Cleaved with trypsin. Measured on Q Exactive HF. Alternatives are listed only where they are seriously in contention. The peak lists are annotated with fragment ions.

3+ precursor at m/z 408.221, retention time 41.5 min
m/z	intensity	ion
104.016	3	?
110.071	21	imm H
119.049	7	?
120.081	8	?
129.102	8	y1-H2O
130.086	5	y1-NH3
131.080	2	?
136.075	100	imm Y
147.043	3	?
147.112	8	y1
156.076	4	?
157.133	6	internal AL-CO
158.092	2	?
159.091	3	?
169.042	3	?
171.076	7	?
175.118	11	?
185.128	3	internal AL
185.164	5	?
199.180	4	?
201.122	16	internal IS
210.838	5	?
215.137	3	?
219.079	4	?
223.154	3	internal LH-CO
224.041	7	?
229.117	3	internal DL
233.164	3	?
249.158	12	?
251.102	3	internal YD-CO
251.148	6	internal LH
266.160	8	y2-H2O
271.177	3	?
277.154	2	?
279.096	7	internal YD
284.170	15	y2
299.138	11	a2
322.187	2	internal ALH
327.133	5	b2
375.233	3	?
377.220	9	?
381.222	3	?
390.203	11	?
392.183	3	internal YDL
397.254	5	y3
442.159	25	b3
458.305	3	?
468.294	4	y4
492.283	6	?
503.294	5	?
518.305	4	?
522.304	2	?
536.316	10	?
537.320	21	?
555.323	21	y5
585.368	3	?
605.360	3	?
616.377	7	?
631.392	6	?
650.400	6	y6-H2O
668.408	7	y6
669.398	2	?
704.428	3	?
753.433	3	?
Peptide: YYDLISALHK
Confidence: almost certain
Modified residues: none | Theoretical neutral mass: 1221.6394 Da | Bond coverage: 8 of 9 | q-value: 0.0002 | Precursor neutral mass: 1221.641 Da | Order taken from the database: none